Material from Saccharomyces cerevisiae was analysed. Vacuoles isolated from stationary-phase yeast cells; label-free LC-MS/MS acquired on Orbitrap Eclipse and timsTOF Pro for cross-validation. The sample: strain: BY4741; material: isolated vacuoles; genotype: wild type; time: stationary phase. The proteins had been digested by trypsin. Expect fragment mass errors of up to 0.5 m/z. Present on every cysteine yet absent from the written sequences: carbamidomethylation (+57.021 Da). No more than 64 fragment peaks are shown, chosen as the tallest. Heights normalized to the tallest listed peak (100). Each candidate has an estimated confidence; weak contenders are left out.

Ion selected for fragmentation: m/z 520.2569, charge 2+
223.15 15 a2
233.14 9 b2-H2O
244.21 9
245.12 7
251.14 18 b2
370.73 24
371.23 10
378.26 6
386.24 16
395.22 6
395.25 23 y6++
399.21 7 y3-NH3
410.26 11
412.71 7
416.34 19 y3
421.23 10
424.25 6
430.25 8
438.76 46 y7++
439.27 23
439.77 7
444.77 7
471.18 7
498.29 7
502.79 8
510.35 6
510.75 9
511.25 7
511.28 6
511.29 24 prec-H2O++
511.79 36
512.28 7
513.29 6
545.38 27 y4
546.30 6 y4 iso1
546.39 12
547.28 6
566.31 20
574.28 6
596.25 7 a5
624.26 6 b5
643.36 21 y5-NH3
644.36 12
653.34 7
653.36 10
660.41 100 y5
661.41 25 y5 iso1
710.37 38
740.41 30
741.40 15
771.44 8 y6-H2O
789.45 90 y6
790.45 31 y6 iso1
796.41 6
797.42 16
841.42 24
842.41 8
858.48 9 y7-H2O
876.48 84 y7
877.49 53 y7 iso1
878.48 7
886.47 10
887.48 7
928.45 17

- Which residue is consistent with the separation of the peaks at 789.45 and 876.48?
  The gap equals 87.03 and corresponds to serine (S), which has a residue mass of 87.03.

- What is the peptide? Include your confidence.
  1. YSEDELKR [99%]

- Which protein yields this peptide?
  Bile pigment transporter 1 (BPT1, P14772), residues 1403 to 1410.

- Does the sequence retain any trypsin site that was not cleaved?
  The peptide has 1, after K7.

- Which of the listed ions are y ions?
  y3, y4, y5, y6 and y7.

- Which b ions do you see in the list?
  b2 and b5.